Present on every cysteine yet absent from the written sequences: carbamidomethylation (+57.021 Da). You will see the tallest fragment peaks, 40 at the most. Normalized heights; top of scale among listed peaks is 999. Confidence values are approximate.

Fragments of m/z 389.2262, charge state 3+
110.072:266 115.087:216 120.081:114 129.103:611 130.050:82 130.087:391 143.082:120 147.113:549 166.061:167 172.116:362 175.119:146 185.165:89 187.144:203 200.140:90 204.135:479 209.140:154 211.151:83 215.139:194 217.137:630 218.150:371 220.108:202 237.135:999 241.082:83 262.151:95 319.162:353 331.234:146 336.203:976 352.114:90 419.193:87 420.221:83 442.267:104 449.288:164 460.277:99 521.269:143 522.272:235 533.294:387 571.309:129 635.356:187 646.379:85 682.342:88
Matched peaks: 147.113 = y1 +K, 218.150 = y2 +A, 331.234 = y3 +L, 460.277 = y4 +E, 237.135 = b2 +VH, 336.203 = b3 +V, 449.288 = b4 +L, 129.103 = y1-H2O, 130.087 = y1-NH3, 200.140 = y2-H2O, 442.267 = y4-H2O, 571.309 = y5-NH3, 209.140 = a2, 110.072 = imm. H
Candidate: VHVLEQELAK [secure]
PTMs: none | Calculated monoisotopic mass: 1164.6503 Da | Mass error: +5.6 ppm | Intensity explained: 50% | Cleavages seen: 7 of 9 | Taxon: Mus musculus | Observed mass: 1164.657 Da

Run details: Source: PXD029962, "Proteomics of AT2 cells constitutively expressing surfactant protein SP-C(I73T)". The sample was prepared from Mus musculus. Recorded for this sample: strain: C57BL/6J; material: isolated lung alveolar type 2 cells; genotype: Sftpc I73T knock-in (I73T/CreERT). The enzyme used for digestion was trypsin. Acquisition details: instrument Q Exactive HF, fragmentation HCD.